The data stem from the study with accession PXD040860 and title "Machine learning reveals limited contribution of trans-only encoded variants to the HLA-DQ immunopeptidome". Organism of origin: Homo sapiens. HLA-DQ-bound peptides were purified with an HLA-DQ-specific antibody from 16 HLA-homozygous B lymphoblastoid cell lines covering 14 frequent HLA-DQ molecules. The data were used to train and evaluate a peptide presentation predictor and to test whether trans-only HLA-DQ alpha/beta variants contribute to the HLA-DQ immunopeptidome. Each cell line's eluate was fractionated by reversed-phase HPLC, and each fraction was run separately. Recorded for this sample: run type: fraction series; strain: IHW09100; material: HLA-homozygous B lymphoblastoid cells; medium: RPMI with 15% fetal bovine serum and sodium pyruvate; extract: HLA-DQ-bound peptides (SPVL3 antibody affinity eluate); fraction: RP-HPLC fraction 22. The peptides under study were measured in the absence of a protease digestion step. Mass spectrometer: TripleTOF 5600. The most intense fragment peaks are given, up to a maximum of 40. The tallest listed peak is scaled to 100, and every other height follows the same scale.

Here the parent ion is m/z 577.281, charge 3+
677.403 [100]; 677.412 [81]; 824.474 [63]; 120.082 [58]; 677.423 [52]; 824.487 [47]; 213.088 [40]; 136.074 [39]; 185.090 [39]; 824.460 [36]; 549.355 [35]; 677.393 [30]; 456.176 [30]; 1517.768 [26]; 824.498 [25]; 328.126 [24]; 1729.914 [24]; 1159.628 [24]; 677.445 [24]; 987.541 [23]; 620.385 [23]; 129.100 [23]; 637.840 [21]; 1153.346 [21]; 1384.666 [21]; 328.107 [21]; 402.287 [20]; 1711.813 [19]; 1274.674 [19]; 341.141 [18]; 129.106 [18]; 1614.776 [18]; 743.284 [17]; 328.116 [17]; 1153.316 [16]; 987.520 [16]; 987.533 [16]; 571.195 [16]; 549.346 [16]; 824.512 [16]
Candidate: DPDQDATYFGAFKVR (confidence 0.99)
Mods: none | Formula: C78H112N20O25 | Bonds covered: 11 of 14 | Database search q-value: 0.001 | Order taken from the database: A6-T7, K13-R15
What each peak is:
677.403 [100] (n/a); 677.412 [81] (y6); 824.474 [63] (y7); 120.082 [58] (F immonium); 677.423 [52] (n/a); 824.487 [47] (n/a); 213.088 [40] (b2); 136.074 [39] (Y immonium); 185.090 [39] (a2); 824.460 [36] (n/a); 549.355 [35] (y4); 677.393 [30] (n/a); 456.176 [30] (b4); 1517.768 [26] (y13); 824.498 [25] (n/a); 328.126 [24] (n/a); 1729.914 [24] (n/a); 1159.628 [24] (y10); 677.445 [24] (n/a); 987.541 [23] (y8); 620.385 [23] (y5); 129.100 [23] (n/a); 637.840 [21] (y11 2+); 1153.346 [21] (n/a); 1384.666 [21] (y12-H2O); 328.107 [21] (n/a); 402.287 [20] (y3); 1711.813 [19] (n/a); 1274.674 [19] (y11); 341.141 [18] (internal PDQ); 129.106 [18] (n/a); 1614.776 [18] (y14); 743.284 [17] (b7); 328.116 [17] (b3); 1153.316 [16] (n/a); 987.520 [16] (n/a); 987.533 [16] (n/a); 571.195 [16] (b5); 549.346 [16] (n/a); 824.512 [16] (n/a)